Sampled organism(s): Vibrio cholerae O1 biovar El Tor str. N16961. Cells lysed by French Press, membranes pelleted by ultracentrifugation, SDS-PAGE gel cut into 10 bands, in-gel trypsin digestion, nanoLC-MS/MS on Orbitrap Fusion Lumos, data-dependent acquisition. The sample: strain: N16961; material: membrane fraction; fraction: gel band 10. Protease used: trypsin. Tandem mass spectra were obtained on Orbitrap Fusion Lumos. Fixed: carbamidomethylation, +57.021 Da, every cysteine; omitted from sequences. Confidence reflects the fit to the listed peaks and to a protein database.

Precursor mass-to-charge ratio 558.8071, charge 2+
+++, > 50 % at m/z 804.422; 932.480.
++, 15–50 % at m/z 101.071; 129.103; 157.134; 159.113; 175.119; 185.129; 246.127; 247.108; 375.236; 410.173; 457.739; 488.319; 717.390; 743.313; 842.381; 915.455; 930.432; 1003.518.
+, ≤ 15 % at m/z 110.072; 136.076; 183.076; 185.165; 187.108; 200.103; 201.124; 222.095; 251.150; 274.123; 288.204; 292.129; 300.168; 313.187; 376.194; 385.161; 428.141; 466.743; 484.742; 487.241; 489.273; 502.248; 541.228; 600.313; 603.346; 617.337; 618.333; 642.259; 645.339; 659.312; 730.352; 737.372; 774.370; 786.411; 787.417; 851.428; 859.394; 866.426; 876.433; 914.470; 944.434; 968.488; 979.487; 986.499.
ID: IAQSNDISLR
Confidence in the match: very likely, 90%
Could also be: none in contention
PTMs: none | Molecular formula: C46H81N15O17 | Precursor mass error: +5.5 ppm | Cleavages seen: 9 of 9 | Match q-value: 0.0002 | Protein: Methyl-accepting chemotaxis protein (VC_A0663, Q9KLS8) | Residues: 270-279 | Measured neutral mass: 1115.600 Da
Matched peaks: y1 +R = 175.119; y2 +L = 288.204; y3 +S = 375.236; y4 +I = 488.319; y5 +D = 603.346; y6 +N = 717.390; y7 +S = 804.422; y8 +Q = 932.480; y8^2 = 466.743; y9 +A = 1003.518; b2 +IA = 185.129; b3 +Q = 313.187; y7-H2O = 786.411; y8-H2O = 914.470; y8-NH3 = 915.455; y8-H2O^2 = 457.739; y9-NH3 = 986.499; a2 = 157.134; AQ internal = 200.103; IS internal = 201.124; imm Q = 101.071
Likely co-fragmented peptide: SVAEAYYASR/2 at m/z 558.77, with b2 = 187.108; y5 = 659.312; y6 = 730.352; y7 = 859.394; y8 = 930.432